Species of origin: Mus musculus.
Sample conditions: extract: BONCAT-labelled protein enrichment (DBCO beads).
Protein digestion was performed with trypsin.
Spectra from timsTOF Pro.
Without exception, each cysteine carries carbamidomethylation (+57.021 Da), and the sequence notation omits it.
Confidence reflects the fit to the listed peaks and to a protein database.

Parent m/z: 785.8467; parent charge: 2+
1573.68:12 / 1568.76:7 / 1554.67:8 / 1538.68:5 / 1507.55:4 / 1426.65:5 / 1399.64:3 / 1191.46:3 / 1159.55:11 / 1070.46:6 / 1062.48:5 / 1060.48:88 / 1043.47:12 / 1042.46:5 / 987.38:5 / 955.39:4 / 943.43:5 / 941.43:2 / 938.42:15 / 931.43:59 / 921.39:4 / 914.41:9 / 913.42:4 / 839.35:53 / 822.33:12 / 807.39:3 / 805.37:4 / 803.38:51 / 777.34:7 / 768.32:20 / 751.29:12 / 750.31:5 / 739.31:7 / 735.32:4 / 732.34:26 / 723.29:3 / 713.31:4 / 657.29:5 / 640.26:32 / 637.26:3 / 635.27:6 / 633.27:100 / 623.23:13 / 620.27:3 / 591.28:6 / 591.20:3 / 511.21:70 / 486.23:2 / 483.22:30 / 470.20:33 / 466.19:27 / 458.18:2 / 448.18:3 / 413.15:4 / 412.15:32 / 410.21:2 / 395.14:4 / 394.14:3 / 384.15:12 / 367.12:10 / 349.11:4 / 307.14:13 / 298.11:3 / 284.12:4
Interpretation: (-17.03)-QADNVEQAVYYCK, probability 0.99
Modifications: cyclisation to pyroglutamate on the N-terminus
Formula: C68H99N17O24S
Mass error: +1.2 ppm
Source protein: Activity-dependent neuroprotector homeobox protein (Adnp, Q9Z103)
Location: 156-168
Protein's organism: Mus musculus
Order taken from the database: Q1-D3, C12-K13
Peaks accounted for: y2 307.14, y3 470.20, y4 633.27, y5 732.34, y6 803.38, y7 931.43, y8 1060.48, y9 1159.55, b3 298.11, b4 412.15, b5 511.21, b6 640.26, b7 768.32, b8 839.35, b9 938.42, y7-NH3 914.41, y8-H2O 1042.46, b4-H2O 394.14, b6-NH3 623.23, b7-H2O 750.31, b7-NH3 751.29, b8-NH3 822.33, b9-NH3 921.39, a4 384.15, a5 483.22, precursor-NH3^2 777.34, internal DNVE 458.18